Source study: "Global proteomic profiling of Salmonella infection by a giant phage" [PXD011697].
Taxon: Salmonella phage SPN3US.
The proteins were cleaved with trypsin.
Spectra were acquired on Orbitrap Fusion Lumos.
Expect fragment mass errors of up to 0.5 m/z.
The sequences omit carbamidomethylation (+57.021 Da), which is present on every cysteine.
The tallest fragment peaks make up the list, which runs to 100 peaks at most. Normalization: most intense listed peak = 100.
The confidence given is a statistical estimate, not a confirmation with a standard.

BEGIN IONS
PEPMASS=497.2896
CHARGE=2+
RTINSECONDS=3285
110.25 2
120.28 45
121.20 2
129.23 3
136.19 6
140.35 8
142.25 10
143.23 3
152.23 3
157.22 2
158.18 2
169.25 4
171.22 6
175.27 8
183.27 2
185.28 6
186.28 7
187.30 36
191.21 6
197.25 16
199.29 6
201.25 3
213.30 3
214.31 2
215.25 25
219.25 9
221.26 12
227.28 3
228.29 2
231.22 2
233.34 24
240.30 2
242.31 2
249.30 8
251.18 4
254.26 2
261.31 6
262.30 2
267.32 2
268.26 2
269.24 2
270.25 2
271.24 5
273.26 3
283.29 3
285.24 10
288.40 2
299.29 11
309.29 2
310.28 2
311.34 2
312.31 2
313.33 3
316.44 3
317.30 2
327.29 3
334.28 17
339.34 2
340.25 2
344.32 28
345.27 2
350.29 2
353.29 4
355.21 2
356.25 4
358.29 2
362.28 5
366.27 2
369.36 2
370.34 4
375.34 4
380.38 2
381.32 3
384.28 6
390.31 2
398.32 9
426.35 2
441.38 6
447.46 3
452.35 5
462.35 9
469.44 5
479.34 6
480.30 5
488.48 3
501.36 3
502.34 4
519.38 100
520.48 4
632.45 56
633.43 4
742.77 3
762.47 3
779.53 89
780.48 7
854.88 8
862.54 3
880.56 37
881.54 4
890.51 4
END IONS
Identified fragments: 175.27 -> y1 +R; 288.40 -> y2 +I; 375.34 -> y3 +S; 462.35 -> y4 +S; 519.38 -> y5 +G; 632.45 -> y6 +I; 779.53 -> y7 +F; 880.56 -> y8 +T; 215.25 -> b2 +IT; 362.28 -> b3 +F; 158.18 -> y1-17; 270.25 -> y2-18; 271.24 -> y2-17; 501.36 -> y5-18; 502.34 -> y5-17; 762.47 -> y7-17; 862.54 -> y8-18; 197.25 -> b2-18; 344.32 -> b3-18; 187.30 -> a2; 334.28 -> a3; 120.28 -> imm(F); 520.48 -> y5 13C; 633.43 -> y6 13C; 780.48 -> y7 13C; 881.54 -> y8 13C
Interpretation: ITFIGSSIR
ID confidence: confident
Calculated monoisotopic mass: 992.5655 Da | Precursor error: -0.8 ppm | Explained intensity: 62% | Backbone bonds with an ion: 8 of 8 | Protein: Uncharacterized protein (SPN3US_0115, G5DEK8) | Residues: 33-41 | Taxon: Salmonella phage